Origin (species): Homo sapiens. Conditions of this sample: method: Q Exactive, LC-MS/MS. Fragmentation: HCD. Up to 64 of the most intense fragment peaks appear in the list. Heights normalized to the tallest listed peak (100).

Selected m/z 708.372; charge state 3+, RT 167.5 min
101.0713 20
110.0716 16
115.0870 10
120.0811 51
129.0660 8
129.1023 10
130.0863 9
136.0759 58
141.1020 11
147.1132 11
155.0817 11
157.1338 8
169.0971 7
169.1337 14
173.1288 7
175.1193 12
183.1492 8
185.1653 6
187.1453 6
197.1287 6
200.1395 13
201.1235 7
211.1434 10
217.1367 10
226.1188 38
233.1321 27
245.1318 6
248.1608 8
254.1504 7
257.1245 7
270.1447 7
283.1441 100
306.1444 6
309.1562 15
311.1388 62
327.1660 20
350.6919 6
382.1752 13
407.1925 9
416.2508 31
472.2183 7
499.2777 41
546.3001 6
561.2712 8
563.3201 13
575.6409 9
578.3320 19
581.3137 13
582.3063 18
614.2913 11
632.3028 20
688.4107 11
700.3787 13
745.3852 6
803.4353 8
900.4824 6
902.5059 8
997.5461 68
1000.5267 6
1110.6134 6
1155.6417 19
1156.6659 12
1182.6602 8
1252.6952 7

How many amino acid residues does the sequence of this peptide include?
Residue count: 19.

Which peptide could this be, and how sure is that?
FYAPQTYAAIPSLHFPATK
Confidence: very strong, 99%

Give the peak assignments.
101.0713 (Q immonium); 110.0716 (H immonium); 120.0811 (F immonium); 129.1023 (y1-H2O+); 130.0863 (y1-NH3+); 136.0759 (Y immonium); 141.1020 (AP-CO internal); 147.1132 (y1+); 169.0971 (AP internal); 173.1288 (SL-CO internal); 183.1492 (IP-CO internal); 201.1235 (SL internal); 211.1434 (IP internal); 226.1188 (PQ internal); 248.1608 (y2+); 270.1447 (PAT internal); 283.1441 (a2+); 306.1444 (YAA internal); 309.1562 (PQT-H2O internal); 311.1388 (b2+); 327.1660 (PQT internal); 350.6919 (y6++); 382.1752 (b3+); 407.1925 (TYAA internal); 416.2508 (y4+); 499.2777 (y9++); 546.3001 (y5-NH3+); 563.3201 (y5+); 581.3137 (y16+++); 582.3063 (PSLHF internal); 632.3028 (PQTYAA internal); 700.3787 (y6+); 900.4824 (y8+); 997.5461 (y9+); 1252.6952 (y12+)